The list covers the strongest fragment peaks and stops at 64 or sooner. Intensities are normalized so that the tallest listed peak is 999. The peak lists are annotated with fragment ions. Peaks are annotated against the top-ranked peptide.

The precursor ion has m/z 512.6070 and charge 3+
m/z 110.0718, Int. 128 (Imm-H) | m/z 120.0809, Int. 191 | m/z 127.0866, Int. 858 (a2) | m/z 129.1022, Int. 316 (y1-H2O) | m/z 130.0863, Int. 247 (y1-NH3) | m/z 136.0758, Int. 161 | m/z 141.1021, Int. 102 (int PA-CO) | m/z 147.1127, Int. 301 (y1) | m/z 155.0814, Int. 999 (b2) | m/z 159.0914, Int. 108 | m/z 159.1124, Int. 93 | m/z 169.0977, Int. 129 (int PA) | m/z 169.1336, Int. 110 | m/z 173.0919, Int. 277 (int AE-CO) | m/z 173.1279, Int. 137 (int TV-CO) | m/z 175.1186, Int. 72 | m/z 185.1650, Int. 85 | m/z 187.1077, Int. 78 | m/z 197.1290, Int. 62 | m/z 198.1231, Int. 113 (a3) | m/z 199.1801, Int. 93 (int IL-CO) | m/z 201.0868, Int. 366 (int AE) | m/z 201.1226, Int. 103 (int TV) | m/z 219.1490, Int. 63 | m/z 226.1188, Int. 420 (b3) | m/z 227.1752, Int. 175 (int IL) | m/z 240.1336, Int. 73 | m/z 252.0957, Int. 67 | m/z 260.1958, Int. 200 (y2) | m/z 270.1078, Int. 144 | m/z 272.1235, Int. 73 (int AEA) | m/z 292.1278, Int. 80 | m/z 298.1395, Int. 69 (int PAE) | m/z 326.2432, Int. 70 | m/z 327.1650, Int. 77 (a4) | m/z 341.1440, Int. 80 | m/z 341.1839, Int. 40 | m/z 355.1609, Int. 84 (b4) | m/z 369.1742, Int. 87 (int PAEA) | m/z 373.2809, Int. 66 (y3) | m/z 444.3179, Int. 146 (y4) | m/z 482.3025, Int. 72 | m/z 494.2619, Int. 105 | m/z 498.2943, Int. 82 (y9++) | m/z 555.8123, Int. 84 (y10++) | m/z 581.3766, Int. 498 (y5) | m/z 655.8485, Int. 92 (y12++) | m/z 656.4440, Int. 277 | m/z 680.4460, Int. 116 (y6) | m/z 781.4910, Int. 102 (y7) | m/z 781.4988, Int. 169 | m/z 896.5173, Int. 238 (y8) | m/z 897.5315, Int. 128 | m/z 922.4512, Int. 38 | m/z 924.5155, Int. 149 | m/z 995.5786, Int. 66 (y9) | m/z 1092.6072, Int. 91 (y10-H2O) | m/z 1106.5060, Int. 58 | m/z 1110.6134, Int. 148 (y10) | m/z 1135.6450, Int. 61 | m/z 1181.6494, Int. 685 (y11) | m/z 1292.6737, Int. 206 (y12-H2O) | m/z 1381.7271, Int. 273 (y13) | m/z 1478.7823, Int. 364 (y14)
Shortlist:
* GPAEAS(+27.99)VDTVHAILK (prob. 90%)
Monoisotopic mass: 1534.7991 Da
Intensity explained: 77%
Backbone bonds with an ion: 14 of 14
Protein's organism: Arabidopsis thaliana

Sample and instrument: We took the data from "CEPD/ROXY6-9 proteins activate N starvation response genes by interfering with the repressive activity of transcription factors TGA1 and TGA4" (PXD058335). Taxonomy: Arabidopsis thaliana. The sample: strain: Col-0; material: root; treatment: biotin 150 µM, 1 h; extract: streptavidin pull-down of biotinylated proteins. enzyme=trypsin. For these measurements the instrument was Q Exactive HF. Fragments with a clear isotope pattern were recalculated as singly charged ions.